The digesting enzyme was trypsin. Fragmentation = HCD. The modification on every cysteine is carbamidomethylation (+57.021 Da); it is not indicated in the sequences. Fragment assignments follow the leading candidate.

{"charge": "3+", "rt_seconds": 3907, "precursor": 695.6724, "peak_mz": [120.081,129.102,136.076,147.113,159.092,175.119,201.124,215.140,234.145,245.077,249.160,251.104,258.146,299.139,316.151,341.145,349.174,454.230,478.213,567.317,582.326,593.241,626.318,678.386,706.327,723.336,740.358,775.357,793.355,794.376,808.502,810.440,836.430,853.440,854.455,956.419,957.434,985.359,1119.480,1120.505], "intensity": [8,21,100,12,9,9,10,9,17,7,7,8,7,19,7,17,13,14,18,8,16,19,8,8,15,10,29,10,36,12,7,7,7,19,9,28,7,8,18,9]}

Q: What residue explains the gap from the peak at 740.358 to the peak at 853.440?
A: The distance between the peaks is 113.082, which fits the residue mass of leucine or isoleucine (L/I), 113.084.

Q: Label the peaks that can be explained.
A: y1 +K 147.113, y2 +S 234.145, y3 +D 349.174, y4 +E 478.213, y5 +D 593.241, y6 +L 706.327, y7 +S 793.355, y8 +Y 956.419, y9 +Y 1119.480, b5 626.318, b6 +N 740.358, b7 +L 853.440, y1-H2O 129.102, y7-H2O 775.357, b6-NH3 723.336, internal SL 201.124, internal DE 245.077, internal YS 251.104, internal SLD 316.151, internal PEN 341.145, internal PENL 454.230, internal PENLL 567.317, Y immonium 136.076

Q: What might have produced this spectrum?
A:
1. (carb)-DLKPENLLYYSLDEDSK 99%

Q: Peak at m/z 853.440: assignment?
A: The ion b7 accounts for m/z 853.440: the first 7 residues (DLKPENL), charge 1+.

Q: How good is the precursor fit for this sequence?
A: The error is +0.2 ppm, given a calculated m/z of 695.6723.

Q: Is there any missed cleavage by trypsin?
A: The peptide contains none.